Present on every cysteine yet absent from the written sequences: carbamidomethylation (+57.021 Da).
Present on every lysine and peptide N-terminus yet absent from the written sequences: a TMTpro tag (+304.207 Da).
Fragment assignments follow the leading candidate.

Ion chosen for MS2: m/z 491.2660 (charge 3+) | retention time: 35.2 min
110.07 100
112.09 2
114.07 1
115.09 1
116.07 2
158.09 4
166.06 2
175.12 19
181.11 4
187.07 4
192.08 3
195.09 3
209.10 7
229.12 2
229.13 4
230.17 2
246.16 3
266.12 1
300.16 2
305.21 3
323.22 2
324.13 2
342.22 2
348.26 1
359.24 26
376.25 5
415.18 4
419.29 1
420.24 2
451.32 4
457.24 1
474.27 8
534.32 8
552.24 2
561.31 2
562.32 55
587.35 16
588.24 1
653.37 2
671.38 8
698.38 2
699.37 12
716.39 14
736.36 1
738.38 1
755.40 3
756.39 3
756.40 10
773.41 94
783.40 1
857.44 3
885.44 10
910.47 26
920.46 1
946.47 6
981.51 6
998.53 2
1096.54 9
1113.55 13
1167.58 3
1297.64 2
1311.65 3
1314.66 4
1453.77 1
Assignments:
110.07  H immonium
773.41  y7
562.32  b3
910.47  y8
359.24  y3
175.12  y1
587.35  y5
716.39  y6
1113.55  b8
699.37  b4
756.40  b5
885.44  b6
1096.54  y10
671.38  a4
534.32  a3
474.27  y4
209.10  int AH
981.51  y9
376.25  b1
158.09  y1-17
181.11  int AH-28
415.18  int GELD
229.13  y2-17
187.07  int DA
857.44  a6
246.16  y2
195.09  int HG
756.39  y7-17
755.40  y7-18
305.21  cleaved tag
998.53  b7
112.09  R-17 immonium
324.13  int DAH
342.22  y3-17
229.12  int LD
698.38  y6-18
300.16  int GEL
457.24  y4-17
266.12  int AHG
348.26  a1
Likeliest peptide: ADAHGELDLAR (confidence 99%)
Modifications: only the fixed ones | Elemental formula: C56[13C]7H103N17[15N]2O21 | Calculated monoisotopic mass: 1470.7751 Da | Precursor mass error: +0.7 ppm | Backbone bonds with an ion: 10 of 10 | Observed mass: 1470.776 Da | Residues the ladder does not order: none

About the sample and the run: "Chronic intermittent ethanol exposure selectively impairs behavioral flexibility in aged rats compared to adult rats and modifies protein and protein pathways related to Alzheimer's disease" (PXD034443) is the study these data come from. The biological material was derived from Rattus norvegicus. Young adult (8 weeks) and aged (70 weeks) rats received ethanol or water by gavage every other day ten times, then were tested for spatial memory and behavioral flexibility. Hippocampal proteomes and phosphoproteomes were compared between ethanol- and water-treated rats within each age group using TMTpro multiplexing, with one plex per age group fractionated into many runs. The sample: material: hippocampus; time: aged (70 weeks old at start); tmt mix: ethanol gavage and water gavage rats; fraction: 10. The peptides come from proteins digested with trypsin. The measurements were made on Q Exactive HF.